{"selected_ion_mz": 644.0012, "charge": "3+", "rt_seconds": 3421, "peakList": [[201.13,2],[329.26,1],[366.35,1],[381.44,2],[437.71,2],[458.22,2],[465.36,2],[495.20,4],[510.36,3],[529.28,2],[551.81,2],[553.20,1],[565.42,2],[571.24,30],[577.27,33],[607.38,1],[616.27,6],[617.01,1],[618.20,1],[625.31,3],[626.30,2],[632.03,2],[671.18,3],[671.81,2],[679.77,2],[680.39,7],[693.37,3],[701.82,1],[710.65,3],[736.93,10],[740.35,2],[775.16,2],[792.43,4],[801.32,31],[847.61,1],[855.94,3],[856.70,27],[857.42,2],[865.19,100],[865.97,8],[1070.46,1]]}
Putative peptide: SIQEIQELDK[Label:13C(6)]DDESLR[Label:13C(6)]
Est. probability: 99%
Elemental formula: C67[13C]12H132N22O33; Error: +4.6 ppm; Matched intensity: 84%; Backbone bonds with an ion: 11 of 15; Precursor neutral mass: 1928.982 Da
Identified fragments: y4 at 510.36, y5 at 625.31, y6 at 740.35, y7²⁺ at 437.71, y8²⁺ at 495.20, y9²⁺ at 551.81, y10²⁺ at 616.27, y11²⁺ at 680.39, y12²⁺ at 736.93, y13²⁺ at 801.32, y14²⁺ at 865.19, y14³⁺ at 577.27, b5 at 571.24, y7-NH3 at 857.42, y13-H2O²⁺ at 792.43, y14-H2O²⁺ at 856.70, y5 13C at 626.30

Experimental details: The analysed material came from Mus musculus. Sample conditions: strain: TtT/GF; material: cultured cells; silac mix: vehicle (light) and SB431542 TGFβ receptor I inhibitor (heavy); fraction: fraction 1. Protein digestion was performed with trypsin. Which instrument? LTQ Orbitrap. MS2 resolution: low (0.5 m/z tolerance).